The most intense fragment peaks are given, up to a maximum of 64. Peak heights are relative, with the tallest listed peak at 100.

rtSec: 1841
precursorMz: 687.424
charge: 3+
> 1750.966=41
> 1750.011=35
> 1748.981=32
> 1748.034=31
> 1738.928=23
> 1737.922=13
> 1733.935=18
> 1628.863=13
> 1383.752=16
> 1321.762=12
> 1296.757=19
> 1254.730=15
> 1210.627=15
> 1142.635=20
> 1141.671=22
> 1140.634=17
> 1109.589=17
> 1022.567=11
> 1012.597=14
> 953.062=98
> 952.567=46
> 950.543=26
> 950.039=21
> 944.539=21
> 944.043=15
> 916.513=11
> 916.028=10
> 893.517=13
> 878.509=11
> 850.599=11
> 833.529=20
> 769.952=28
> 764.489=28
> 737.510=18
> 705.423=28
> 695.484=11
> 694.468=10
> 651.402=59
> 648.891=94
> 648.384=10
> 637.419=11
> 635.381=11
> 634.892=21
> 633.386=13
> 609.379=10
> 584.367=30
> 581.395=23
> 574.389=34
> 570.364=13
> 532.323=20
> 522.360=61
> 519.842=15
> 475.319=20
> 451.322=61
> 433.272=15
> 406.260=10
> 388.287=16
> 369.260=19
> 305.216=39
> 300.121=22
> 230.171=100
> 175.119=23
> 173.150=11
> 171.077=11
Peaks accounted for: tag ion = 305.216 | b1^2+ = 369.260 | y1 = 451.322 | b4^2+ = 519.842 | y2 = 522.360 | b5^2+ = 584.367 | y3-H2O = 633.386 | b6^2+ = 648.891 | y3 = 651.402 | b7^2+ = 705.423 | b1 = 737.510 | y4 = 764.489 | b8^2+ = 769.952 | b2 = 850.599 | y5 = 893.517 | y6 = 1022.567 | y7 = 1109.589 | y8 = 1210.627 | b6 = 1296.757
Best candidate: [TMTpro]-K[TMTpro]LTSEEIEAK[TMTpro]
ID confidence: 99%
PTMs: a TMTpro tag on the N-terminus, a TMTpro tag on K1 and a TMTpro tag on K10
Calculated mass: 2059.2347 Da
Explained intensity: 37%
Backbone bonds with an ion: 9 of 9
Protein match: Cullin-5 (Cul5, Q9D5V5)
Residues: 424-433
Species: Mus musculus
Neutral mass: 2059.250 Da
Residues the ladder does not order: none

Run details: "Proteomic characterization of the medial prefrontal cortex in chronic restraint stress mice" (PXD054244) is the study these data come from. The sample was taken from Mus musculus. The sample: material: medial prefrontal cortex. The proteins underwent trypsin digestion. Instrument = Orbitrap Fusion Lumos.